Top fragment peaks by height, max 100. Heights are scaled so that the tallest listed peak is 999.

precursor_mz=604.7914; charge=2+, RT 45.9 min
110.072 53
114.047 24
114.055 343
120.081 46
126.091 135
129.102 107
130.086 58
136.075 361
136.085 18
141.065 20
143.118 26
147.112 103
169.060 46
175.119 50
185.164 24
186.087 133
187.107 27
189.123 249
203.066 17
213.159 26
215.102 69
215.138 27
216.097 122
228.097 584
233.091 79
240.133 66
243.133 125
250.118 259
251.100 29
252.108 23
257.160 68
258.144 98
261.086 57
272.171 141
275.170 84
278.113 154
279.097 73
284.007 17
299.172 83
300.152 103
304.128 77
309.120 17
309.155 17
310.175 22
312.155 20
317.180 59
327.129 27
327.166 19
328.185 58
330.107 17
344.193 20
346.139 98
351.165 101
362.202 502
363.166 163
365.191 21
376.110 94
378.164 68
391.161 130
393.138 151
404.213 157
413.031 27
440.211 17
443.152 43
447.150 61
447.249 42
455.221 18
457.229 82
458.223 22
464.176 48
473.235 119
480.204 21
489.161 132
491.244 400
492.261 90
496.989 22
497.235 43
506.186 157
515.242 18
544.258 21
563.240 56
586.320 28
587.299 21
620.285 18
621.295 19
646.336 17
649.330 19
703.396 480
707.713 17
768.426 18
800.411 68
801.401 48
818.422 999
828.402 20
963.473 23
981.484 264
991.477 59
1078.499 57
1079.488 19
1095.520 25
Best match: (+42.01)-ANYDVLESQK (confidence 0.99)
Elemental formula: C52H81N13O20 | Theoretical neutral mass: 1207.5721 Da | Cleavages seen: 8 of 9 | Taxon: Homo sapiens | Order taken from the database: V5-L6
Fragment annotation: 114.055 b1, 129.102 y1-H2O, 130.086 y1-NH3, 136.075 immonium Y, 147.112 y1, 185.164 int(VL-CO), 187.107 int(DV-CO), 213.159 int(VL), 215.102 int(DV), 215.138 int(LE-CO), 216.097 int(SQ), 228.097 b2, 243.133 int(LE), 250.118 int(NY-CO), 251.100 int(YD-CO), 257.160 y2-H2O, 258.144 y2-NH3, 275.170 y2, 278.113 int(NY), 279.097 int(YD), 328.185 int(DVL), 344.193 y3-H2O, 362.202 y3, 363.166 a3, 378.164 int(YDV), 391.161 b3, 393.138 int(NYD), 457.229 int(DVLE), 458.223 int(LESQ), 473.235 y4-H2O, 489.161 b4-NH3, 491.244 y4, 506.186 b4, 586.320 y5-H2O, 587.299 y5-NH3, 703.396 y6, 800.411 y7-H2O, 801.401 y7-NH3, 818.422 y7, 963.473 y8-H2O, 981.484 y8, 1078.499 y9-NH3, 1095.520 y9

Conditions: organism=Homo sapiens. Digested with trypsin. The method of fragmentation was HCD.